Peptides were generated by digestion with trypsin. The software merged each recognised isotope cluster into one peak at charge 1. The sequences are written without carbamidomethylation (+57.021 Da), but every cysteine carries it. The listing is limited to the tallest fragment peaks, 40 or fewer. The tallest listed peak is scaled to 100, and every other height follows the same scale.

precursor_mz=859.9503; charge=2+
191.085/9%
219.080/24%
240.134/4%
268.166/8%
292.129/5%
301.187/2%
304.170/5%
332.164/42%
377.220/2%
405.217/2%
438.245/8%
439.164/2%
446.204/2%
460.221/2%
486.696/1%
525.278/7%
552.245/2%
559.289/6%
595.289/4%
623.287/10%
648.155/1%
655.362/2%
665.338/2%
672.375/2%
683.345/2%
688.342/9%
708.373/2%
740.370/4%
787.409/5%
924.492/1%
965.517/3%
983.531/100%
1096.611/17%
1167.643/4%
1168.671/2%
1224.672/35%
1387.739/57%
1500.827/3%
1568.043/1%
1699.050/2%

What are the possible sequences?
M[Oxidation]AIYGAIPVVYSHGPK (very high, 99%)

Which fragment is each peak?
191.085  a(2)
219.080  b(2)
268.166  b(3)-64
292.129  internal YGA
301.187  y(3)
304.170  a(3)
332.164  b(3)
438.245  y(4)
525.278  y(5)
552.245  b(5)
559.289  b(6)-64
595.289  a(6)
623.287  b(6)
672.375  b(7)-64
688.342  y(6)
787.409  y(7)
965.517  y(9)-18
983.531  y(9)
1096.611  y(10)
1167.643  y(11)
1224.672  y(12)
1387.739  y(13)
1500.827  y(14)